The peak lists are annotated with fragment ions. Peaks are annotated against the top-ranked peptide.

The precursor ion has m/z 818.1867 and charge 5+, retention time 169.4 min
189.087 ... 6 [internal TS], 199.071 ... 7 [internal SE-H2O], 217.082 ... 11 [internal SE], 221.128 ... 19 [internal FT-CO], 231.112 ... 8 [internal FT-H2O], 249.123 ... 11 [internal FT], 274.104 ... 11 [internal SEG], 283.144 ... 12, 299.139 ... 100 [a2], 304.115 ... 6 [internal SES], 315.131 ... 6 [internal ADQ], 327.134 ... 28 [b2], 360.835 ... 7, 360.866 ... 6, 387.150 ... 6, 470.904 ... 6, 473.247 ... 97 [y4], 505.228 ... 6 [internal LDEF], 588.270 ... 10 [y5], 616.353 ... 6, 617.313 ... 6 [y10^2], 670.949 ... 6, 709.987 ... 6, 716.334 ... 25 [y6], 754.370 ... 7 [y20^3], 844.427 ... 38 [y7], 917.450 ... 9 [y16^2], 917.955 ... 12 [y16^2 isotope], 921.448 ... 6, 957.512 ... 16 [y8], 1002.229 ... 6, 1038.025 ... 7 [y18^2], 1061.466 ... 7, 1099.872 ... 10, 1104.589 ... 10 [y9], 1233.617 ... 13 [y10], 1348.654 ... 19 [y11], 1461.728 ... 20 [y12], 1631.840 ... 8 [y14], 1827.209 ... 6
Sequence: YYFTSESVSEGHPDKVADQISDAVLDEFIKQDPNSR, 90%
Modifications: none
Chemical formula: C179H268N46O64
Calculated monoisotopic mass: 4085.9130 Da
Matched intensity: 85%
Bond coverage: 14 of 35
Taxon: Chlorobaculum tepidum
Residues whose order the peaks leave open: F3-V16, A17-D18, Q19-I20, S21-D22, A23-V24, P33-R36

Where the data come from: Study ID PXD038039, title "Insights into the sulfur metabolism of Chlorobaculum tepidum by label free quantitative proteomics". Taxon: Chlorobaculum tepidum TLS. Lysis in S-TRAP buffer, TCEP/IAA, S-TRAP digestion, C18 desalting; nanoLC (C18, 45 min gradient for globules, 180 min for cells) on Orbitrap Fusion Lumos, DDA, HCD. The protease here was trypsin. The method of fragmentation was HCD.